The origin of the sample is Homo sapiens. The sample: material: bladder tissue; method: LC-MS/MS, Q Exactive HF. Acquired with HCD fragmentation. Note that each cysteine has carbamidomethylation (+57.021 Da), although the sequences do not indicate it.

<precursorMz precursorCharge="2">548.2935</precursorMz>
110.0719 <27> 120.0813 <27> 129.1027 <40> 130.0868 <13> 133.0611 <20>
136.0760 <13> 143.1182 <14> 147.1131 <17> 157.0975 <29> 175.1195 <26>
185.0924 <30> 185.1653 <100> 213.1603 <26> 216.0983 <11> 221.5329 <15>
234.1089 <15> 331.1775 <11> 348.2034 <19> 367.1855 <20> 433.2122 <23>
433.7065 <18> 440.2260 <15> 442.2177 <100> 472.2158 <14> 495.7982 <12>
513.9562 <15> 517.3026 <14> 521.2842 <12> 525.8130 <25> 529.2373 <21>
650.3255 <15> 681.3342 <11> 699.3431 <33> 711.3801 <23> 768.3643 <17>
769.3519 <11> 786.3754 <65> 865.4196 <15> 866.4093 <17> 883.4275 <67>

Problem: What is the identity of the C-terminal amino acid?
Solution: Asparagine, N.

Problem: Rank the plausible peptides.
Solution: VLPSGIGHTTN (secure, 99%)

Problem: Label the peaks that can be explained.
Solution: {"y1": 133.0611, "y2": 234.1089, "y4": 472.2158, "y5": 529.2373, "y7": 699.3431, "y8": 786.3754, "y9": 883.4275, "y9^2+": 442.2177, "b2": 213.1603, "y2-H2O": 216.0983, "y7-H2O": 681.3342, "y8-H2O": 768.3643, "y8-NH3": 769.3519, "y9-H2O": 865.4196, "y9-NH3": 866.4093, "y9-H2O^2+": 433.2122, "y9-NH3^2+": 433.7065, "a2": 185.1653, "int(PS-CO)": 157.0975, "int(PS)": 185.0924, "Imm-H": 110.0719}

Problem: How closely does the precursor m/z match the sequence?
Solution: The mass error is +0.4 ppm, as the calculated m/z is 548.2933.

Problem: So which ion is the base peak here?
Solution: m/z 442.2177: y9^2+, the last 9 residues (PSGIGHTTN), charge 2+.

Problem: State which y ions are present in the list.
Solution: y1, y2, y4, y5, y7, y8 and y9.

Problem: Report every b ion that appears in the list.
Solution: b2.